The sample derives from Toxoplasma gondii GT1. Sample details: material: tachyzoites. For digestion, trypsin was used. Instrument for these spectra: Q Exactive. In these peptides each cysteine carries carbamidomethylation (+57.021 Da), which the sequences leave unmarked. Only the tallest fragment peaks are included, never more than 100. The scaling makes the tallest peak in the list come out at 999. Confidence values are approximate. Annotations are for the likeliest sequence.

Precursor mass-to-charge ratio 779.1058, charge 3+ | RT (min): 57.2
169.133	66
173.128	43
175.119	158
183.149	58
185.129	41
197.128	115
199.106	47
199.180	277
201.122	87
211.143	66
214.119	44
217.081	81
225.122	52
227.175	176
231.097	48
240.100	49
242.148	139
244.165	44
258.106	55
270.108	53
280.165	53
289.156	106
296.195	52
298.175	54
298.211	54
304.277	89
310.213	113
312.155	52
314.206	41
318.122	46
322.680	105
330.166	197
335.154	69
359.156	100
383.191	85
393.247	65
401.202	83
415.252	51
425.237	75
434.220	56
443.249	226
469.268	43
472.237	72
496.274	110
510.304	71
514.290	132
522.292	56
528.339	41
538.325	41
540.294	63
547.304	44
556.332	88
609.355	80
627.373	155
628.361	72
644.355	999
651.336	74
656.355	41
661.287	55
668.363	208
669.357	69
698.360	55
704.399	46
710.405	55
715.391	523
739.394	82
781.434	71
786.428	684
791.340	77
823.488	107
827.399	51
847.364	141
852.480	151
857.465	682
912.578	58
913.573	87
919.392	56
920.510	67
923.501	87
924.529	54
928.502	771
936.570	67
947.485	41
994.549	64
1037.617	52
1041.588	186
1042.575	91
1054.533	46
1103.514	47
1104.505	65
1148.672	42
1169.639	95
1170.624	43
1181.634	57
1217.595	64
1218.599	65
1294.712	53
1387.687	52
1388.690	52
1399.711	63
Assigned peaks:
169.133,internal-PV-CO
173.128,internal-LS-CO
175.119,y1
183.149,internal-PL-CO
185.129,internal-IA
197.128,internal-PV
199.180,a2
201.122,internal-LS
211.143,internal-PL
214.119,internal-AAA
217.081,internal-SE
227.175,b2
231.097,internal-TE
240.100,internal-EQ-H2O
242.148,internal-QL
258.106,internal-EQ
296.195,b3-H2O
310.213,internal-PVL
312.155,internal-LSE-H2O
314.206,b3
318.122,y2-NH3
322.680,y5++
330.166,internal-LSE
335.154,y2
359.156,internal-TEQ
401.202,internal-SEIA
415.252,a4
425.237,b4-H2O
434.220,y3
443.249,b4
472.237,internal-LTEQ
528.339,a5
538.325,b5-H2O
547.304,y4
556.332,b5
609.355,b6-H2O
627.373,b6
644.355,y5
668.363,internal-PVLTEQ
698.360,y6-NH3
715.391,y6
786.428,y7
823.488,b8
857.465,y8
928.502,y9
936.570,b9
1037.617,b10
1041.588,y10
1148.672,b11-H2O
1169.639,y11
1294.712,b12
1399.711,y13
Possible sequences: {"ILSEIAPVLTEQLAAAAPLVCR": "confident"}
PTMs: only the fixed ones
Molecular formula: C104H179N27O31S
Theoretical neutral mass: 2334.2981 Da
Matched intensity: 71%
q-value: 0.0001
Protein: HEAT repeat-containing protein (TGGT1_229180, S7V226)
Location: 151-172
Species: Toxoplasma gondii
Precursor neutral mass: 2334.296 Da
Order not shown by the fragments: P7-V8